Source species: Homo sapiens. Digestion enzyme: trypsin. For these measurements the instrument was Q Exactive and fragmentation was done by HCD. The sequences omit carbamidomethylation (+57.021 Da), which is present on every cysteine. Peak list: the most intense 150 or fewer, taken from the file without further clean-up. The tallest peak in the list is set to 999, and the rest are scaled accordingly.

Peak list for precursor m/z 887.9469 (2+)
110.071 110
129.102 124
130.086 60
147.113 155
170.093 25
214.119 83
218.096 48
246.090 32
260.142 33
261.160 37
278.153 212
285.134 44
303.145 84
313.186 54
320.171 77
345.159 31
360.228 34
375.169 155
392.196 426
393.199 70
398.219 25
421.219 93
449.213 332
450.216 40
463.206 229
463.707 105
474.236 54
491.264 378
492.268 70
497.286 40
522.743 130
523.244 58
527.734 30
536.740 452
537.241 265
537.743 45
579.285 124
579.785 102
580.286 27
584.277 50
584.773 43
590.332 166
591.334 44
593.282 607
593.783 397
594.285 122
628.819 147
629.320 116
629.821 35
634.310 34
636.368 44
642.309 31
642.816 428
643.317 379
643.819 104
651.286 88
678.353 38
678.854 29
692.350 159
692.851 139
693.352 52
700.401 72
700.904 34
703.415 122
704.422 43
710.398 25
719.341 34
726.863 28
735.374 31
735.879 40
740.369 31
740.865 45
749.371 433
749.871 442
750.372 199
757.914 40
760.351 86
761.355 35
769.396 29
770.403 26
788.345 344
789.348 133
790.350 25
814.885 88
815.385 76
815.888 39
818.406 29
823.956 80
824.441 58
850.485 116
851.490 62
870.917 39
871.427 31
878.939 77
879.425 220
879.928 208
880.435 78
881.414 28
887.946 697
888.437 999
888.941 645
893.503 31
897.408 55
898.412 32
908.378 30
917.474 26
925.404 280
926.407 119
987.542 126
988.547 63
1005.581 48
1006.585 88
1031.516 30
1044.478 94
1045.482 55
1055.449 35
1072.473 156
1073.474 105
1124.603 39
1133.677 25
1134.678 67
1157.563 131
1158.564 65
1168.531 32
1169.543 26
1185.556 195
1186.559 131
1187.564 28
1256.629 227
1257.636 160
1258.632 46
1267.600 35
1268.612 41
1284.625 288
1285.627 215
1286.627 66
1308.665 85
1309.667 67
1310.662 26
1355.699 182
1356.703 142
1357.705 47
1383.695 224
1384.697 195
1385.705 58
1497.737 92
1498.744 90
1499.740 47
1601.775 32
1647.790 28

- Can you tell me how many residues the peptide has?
  It has 13 residues.

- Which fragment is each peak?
  147.113 is y1 +K | 278.153 is y2 +M | 392.196 is y3 +N | 491.264 is y4 +V | 590.332 is y5 +V | 703.415 is y6 +L | 850.485 is y7 +F | 987.542 is y8 +H | 1124.603 is y9 +H | 320.171 is b2 +YR | 449.213 is b3 +E | 651.286 is b4 +W[Oxidation] | 788.345 is b5 +H | 925.404 is b6 +H | 463.206 is b6(2+) | 1072.473 is b7 +F | 536.740 is b7(2+) | 1185.556 is b8 +L | 593.282 is b8(2+) | 1284.625 is b9 +V | 642.816 is b9(2+) | 1383.695 is b10 +V | 692.350 is b10(2+) | 1497.737 is b11 +N | 749.371 is b11(2+) | 814.885 is b12(2+) +M | 129.102 is y1-H2O | 130.086 is y1-NH3 | 260.142 is y2-H2O | 375.169 is y3-NH3 | 474.236 is y4-NH3 | 303.145 is b2-NH3 | 908.378 is b6-NH3 | 1055.449 is b7-NH3 | 527.734 is b7-H2O(2+) | 1168.531 is b8-NH3 | 584.277 is b8-H2O(2+) | 1267.600 is b9-NH3 | 740.369 is b11-H2O(2+) | 740.865 is b11-NH3(2+) | 421.219 is a3 | 760.351 is a5 | 897.408 is a6 | 1044.478 is a7 | 1157.563 is a8 | 1256.629 is a9 | 1355.699 is a10 | 878.939 is p-H2O(2+) | 879.425 is p-NH3(2+) | 887.946 is p(2+) | 214.119 is internal-VN | 218.096 is internal-NM-CO | 246.090 is internal-NM | 261.160 is internal-FL | 285.134 is internal-HF | 313.186 is internal-VVN | 345.159 is internal-VNM | 360.228 is internal-FLV | 398.219 is internal-HFL | 497.286 is internal-HFLV | 110.071 is Imm-H | 393.199 is y3+i | 450.216 is b3+i | 463.707 is b6(2+)+i | 492.268 is y4+i | 537.241 is b7(2+)+i | 537.743 is b7(2+)+2i | 591.334 is y5+i | 593.783 is b8(2+)+i | 594.285 is b8(2+)+2i | 643.317 is b9(2+)+i | 643.819 is b9(2+)+2i | 692.851 is b10(2+)+i | 693.352 is b10(2+)+2i | 704.422 is y6+i | 749.871 is b11(2+)+i | 750.372 is b11(2+)+2i | 761.355 is a5+i | 789.348 is b5+i | 790.350 is b5+2i | 815.385 is b12(2+)+i | 815.888 is b12(2+)+2i | 851.490 is y7+i | 879.928 is p-NH3(2+)+i | 880.435 is p-NH3(2+)+2i | 898.412 is a6+i | 926.407 is b6+i | 988.547 is y8+i | 1045.482 is a7+i | 1073.474 is b7+i | 1158.564 is a8+i | 1169.543 is b8-NH3+i | 1186.559 is b8+i | 1187.564 is b8+2i | 1257.636 is a9+i | 1258.632 is a9+2i | 1268.612 is b9-NH3+i | 1285.627 is b9+i | 1286.627 is b9+2i | 1356.703 is a10+i | 1357.705 is a10+2i | 1384.697 is b10+i | 1385.705 is b10+2i | 1498.744 is b11+i | 1499.740 is b11+2i

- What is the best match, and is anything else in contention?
  YREW[Oxidation]HHFLVVNMK
Conf.: probable

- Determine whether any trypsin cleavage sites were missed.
  Uncut after R2; total 1.